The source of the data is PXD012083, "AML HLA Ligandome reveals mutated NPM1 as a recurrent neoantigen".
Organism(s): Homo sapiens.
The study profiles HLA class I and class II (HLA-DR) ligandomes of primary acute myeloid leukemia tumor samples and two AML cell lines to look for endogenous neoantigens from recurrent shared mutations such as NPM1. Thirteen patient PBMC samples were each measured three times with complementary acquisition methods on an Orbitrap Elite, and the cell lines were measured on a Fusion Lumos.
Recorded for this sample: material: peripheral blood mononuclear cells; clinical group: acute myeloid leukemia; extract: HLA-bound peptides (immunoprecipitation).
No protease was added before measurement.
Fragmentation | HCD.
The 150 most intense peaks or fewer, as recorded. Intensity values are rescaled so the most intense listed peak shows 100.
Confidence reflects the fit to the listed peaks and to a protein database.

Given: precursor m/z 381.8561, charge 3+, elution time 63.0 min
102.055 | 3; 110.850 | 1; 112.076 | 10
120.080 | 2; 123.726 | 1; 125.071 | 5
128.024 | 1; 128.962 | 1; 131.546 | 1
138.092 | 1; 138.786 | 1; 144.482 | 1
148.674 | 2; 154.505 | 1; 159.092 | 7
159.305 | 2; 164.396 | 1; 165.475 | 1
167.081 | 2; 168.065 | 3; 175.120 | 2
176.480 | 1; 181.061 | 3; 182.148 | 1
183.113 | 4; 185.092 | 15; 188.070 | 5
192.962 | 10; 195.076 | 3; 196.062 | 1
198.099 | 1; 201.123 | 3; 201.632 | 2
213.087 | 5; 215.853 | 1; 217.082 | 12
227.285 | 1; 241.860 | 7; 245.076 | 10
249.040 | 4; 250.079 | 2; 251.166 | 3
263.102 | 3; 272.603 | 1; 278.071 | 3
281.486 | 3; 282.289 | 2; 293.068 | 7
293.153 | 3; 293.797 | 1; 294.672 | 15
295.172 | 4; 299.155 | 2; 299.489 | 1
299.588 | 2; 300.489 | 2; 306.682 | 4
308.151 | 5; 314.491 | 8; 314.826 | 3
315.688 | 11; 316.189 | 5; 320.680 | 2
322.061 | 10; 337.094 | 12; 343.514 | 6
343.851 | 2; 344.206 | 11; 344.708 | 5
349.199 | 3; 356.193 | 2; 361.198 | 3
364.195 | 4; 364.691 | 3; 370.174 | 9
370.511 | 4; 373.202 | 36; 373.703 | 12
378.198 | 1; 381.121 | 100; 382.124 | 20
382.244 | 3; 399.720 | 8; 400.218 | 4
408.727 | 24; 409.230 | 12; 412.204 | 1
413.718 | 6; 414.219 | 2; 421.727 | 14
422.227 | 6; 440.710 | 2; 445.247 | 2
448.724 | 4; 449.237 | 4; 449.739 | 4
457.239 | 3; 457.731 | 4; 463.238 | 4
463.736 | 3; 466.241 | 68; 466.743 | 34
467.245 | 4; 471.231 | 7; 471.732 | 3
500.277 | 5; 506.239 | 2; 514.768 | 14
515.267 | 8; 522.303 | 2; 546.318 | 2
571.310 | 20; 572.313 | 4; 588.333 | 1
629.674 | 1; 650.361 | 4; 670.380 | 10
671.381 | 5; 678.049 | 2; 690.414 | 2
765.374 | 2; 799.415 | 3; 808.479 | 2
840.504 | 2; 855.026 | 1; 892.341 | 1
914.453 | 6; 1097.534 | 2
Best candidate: DPDEVARRW (confidence 99%)
Elemental formula: C49H74N16O16 | Calculated monoisotopic mass: 1142.5469 Da | Matched intensity: 42% | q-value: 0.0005 | Precursor neutral mass: 1142.546 Da
Fragment assignments: 102.055 imm E, 159.092 imm W, 185.092 a(2), 195.076 b(2)-H2O, 213.087 b(2), 217.082 internal-DE-CO, 245.076 internal-DE, 294.672 y(4)++, 295.172 y(4)++ isotope, 343.514 y(8)+++, 343.851 y(8)+++ isotope, 344.206 y(5)++, 344.708 y(5)++ isotope, 361.198 y(2), 399.720 y(6)-H2O++, 400.218 y(6)-H2O++ isotope, 408.727 y(6)++, 409.230 y(6)++ isotope, 457.239 y(7)-H2O++, 457.731 y(7)-NH3++, 466.241 y(7)++, 466.743 y(7)++ isotope, 467.245 y(7)++ 2nd isotope, 500.277 y(3)-NH3, 514.768 y(8)++, 515.267 y(8)++ isotope, 571.310 y(4)-NH3, 572.313 y(4)-NH3 isotope, 588.333 y(4), 670.380 y(5)-NH3, 671.381 y(5)-NH3 isotope, 799.415 y(6)-NH3, 914.453 y(7)-NH3